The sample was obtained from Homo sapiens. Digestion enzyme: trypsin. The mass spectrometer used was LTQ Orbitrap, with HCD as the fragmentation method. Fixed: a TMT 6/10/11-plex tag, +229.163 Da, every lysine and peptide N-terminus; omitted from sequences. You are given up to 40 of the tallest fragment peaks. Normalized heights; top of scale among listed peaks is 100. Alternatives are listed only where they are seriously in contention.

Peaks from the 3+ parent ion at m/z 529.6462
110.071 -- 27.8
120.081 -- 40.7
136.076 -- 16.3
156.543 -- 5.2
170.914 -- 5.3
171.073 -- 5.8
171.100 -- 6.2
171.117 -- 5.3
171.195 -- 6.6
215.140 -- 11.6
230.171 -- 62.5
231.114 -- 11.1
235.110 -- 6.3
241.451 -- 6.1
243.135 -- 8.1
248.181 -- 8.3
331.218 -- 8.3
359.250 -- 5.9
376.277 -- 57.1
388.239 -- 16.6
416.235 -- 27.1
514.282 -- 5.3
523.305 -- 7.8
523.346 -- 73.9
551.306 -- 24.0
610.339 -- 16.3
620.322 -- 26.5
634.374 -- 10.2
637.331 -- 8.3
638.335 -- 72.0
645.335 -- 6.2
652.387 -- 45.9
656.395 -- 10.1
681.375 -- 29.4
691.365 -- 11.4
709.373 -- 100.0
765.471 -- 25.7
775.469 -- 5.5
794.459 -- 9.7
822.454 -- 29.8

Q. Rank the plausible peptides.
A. TGYSAILEFK (prob. 99%)

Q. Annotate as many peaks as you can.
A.
immonium F	120.081
immonium Y	136.076
internal LE-CO	215.140
tag ion	230.171
internal LE	243.135
b1	331.218
y1-NH3	359.250
y1	376.277
b2	388.239
a3	523.305
y2	523.346
b3	551.306
a4	610.339
b4-H2O	620.322
y3-H2O	634.374
b4	638.335
y3	652.387
a5	681.375
b5-H2O	691.365
b5	709.373
y4	765.471
a6	794.459
b6	822.454

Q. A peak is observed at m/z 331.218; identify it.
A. The ion observed at m/z 331.218 is b1. It represents the first residue (T), charge 1+.

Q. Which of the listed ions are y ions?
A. y1, y2, y3 and y4.

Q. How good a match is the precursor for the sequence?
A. The calculated m/z is 529.6447, so the error is +2.9 ppm.

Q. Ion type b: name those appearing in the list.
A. b1, b2, b3, b4, b5 and b6.